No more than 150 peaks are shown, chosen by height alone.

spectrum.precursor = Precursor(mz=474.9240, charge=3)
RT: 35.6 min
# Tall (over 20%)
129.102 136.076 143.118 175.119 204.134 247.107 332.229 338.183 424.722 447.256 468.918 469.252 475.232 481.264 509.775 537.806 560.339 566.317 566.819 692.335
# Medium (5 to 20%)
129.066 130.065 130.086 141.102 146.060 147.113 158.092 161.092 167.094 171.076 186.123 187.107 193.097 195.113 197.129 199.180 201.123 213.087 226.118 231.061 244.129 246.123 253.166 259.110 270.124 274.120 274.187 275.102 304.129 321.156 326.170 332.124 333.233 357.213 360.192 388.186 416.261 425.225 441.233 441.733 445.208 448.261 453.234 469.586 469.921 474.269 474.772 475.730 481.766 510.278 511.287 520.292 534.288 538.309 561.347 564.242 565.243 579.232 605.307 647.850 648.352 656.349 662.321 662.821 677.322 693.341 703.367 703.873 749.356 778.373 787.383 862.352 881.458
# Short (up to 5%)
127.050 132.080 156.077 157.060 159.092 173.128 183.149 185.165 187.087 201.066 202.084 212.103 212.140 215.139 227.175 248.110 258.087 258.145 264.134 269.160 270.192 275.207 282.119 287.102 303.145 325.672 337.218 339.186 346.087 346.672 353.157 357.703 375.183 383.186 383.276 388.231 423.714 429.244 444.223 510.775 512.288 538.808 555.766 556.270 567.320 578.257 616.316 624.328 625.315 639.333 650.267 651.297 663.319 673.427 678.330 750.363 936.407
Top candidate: QYLLRPQE(cam)YR
ID confidence: fair
Precursor neutral mass: 1421.750 Da
Peak assignments:
136.076	Imm-Y
158.092	y1-NH3
175.119	y1
264.134	a2
274.120	b2-H2O
275.102	b2-NH3
321.156	y2-NH3
338.183	y2
339.186	y2 M+1
375.183	y5^2+
383.276	internal-LLR
388.186	b3-NH3
444.223	y6-H2O^2+
453.234	y6^2+
468.918	parent-H2O^3+
469.252	parent-H2O^3+ M+1
469.586	parent-H2O^3+ M+2
469.921	parent-H2O^3+ M+3
509.775	y7^2+
510.278	y7^2+ M+1
510.775	y7^2+ M+2
534.288	b8-H2O^2+
566.317	y8^2+
566.819	y8^2+ M+1
567.320	y8^2+ M+2
639.333	y9-NH3^2+
647.850	y9^2+
648.352	y9^2+ M+1
749.356	y5
750.363	y5 M+1

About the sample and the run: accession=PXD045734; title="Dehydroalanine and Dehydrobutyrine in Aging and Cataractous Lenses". Sample source (organism): Homo sapiens. The sample: material: lens fiber cells; extract: urea-insoluble fraction; lens region: inner nucleus. Protein cleavage by trypsin. The peptide ions were fragmented by HCD; the mass spectrometer was Q Exactive.